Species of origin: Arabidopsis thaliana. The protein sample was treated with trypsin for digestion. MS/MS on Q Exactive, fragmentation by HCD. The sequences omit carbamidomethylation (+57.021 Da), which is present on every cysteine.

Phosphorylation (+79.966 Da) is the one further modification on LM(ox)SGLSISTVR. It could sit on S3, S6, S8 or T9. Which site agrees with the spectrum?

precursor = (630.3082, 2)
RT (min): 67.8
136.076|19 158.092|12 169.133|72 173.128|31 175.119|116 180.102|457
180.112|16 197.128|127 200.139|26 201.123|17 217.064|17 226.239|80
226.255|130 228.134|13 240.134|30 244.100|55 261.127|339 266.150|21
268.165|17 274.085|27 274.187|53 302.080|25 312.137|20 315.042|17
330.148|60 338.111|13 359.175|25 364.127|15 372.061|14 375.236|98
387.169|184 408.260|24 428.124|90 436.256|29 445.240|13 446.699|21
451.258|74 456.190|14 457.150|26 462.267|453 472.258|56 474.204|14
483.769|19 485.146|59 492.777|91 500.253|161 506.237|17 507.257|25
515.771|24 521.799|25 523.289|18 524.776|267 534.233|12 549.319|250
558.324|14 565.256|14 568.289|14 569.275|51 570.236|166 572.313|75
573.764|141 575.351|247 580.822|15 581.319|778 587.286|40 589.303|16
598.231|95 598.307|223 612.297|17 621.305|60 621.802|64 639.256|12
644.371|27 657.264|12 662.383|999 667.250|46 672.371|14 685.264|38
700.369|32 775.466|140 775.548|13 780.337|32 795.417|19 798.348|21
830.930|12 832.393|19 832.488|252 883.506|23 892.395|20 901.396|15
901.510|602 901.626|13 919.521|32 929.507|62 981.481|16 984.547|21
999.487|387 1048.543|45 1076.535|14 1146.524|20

The site of modification is S3; the peptide is LM(ox)S(ph)GLSISTVR. Looking at y6 at 662.383, y7 at 775.466 and y8 at 832.488, the match is with S3, not with S6. When tested against y4 at 462.267, y6 at 662.383 and y8 at 832.488, the placement at S3 holds and the placement at S8 does not. ion(s): y4 at 462.267, y6 at 662.383 and y8 at 832.488 | fits: S3 | does not fit: T9.

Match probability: 99%
Peak annotations:
y6: 662.383
precursor-H3PO4++: 581.319
y9-H3PO4: 901.510
y4: 462.267
y9: 999.487
b2: 261.127
y10-H3PO4++: 524.776
y8: 832.488
y5: 575.351
precursor-CH4SO++: 598.307
b4-H3PO4: 387.169
a5: 570.236
y10++: 573.764
y7: 775.466
b2-CH4SO: 197.128
y1: 175.119
y3: 375.236
b5: 598.231
b3: 428.124
y9-H3PO4++: 451.258
precursor-H2O++ isotope: 621.802
precursor-H2O++: 621.305
b3-H3PO4: 330.148
b4: 485.146
y2: 274.187
b6-H2O: 667.250
y10-H3PO4: 1048.543
b6-H3PO4: 587.286
b6: 685.264
b7-H2O: 780.337
b7-H3PO4: 700.369
int(LS-CO): 173.128
y6-H2O: 644.371
a4: 457.150
b7: 798.348
y10: 1146.524
int(LS): 201.123
int(M(ox)S(ph)): 315.042
y9-H2O: 981.481
b3-CH4SO: 364.127
y10-NH3++: 565.256
int(M(ox)S(ph)G): 372.061
y5-NH3: 558.324
int(S(ph)GL): 338.111
y4-NH3: 445.240
b5-CH4SO: 534.233
y1-NH3: 158.092
a6: 657.264